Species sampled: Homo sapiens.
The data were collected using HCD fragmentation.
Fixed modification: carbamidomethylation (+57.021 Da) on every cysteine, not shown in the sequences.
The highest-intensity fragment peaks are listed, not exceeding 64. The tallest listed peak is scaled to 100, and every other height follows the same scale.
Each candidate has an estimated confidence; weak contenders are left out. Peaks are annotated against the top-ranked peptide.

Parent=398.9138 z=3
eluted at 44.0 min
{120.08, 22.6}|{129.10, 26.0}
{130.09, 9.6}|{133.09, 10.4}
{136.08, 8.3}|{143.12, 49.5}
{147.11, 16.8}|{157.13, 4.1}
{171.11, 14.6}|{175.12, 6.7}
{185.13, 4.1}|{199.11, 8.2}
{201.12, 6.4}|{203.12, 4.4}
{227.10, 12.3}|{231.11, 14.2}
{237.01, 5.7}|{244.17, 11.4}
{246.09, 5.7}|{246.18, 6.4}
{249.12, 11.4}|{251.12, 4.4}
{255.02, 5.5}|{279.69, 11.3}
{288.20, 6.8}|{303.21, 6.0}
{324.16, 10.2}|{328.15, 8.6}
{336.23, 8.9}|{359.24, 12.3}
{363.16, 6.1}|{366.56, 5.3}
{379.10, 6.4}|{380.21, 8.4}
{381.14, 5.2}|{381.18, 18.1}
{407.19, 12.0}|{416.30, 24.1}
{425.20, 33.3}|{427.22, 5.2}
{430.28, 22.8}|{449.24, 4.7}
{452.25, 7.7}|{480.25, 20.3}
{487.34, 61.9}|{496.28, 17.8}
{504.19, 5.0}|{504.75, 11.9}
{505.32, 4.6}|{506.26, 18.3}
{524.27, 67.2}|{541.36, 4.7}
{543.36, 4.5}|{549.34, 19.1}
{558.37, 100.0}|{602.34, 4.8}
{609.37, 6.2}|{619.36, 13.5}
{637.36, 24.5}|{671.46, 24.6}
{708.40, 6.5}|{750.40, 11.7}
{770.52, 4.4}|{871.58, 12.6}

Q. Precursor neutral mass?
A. Evaluating 3 × (m/z − 1.00728) gives 1193.720 Da.

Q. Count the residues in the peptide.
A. A total of 11 residues.

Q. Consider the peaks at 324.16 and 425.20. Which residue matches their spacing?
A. The gap comes to 101.04. The residue that fits is threonine (T), residue mass 101.05.

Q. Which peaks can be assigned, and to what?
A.
y1 +K	147.11
y2 +R	303.21
y3 +L	416.30
y4 +A	487.34
y4++	244.17
y5 +A	558.37
y5++	279.69
y6 +L	671.46
y6++	336.23
y7 +V	770.52
y8 +T	871.58
y10++ +PE	549.34
y10+++	366.56
b3 +PPE	324.16
b4 +T	425.20
b5 +V	524.27
b6 +L	637.36
b7 +A	708.40
y1-H2O	129.10
y1-NH3	130.09
b4-H2O	407.19
b5-H2O	506.26
a5	496.28
a6	609.37
internal LA-CO	157.13
internal LA	185.13
internal PE-CO	199.11
internal TV	201.12
internal PE	227.10
internal PET	328.15
internal PETV	427.22

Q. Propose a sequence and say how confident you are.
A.
* PPETVLAALRK	99%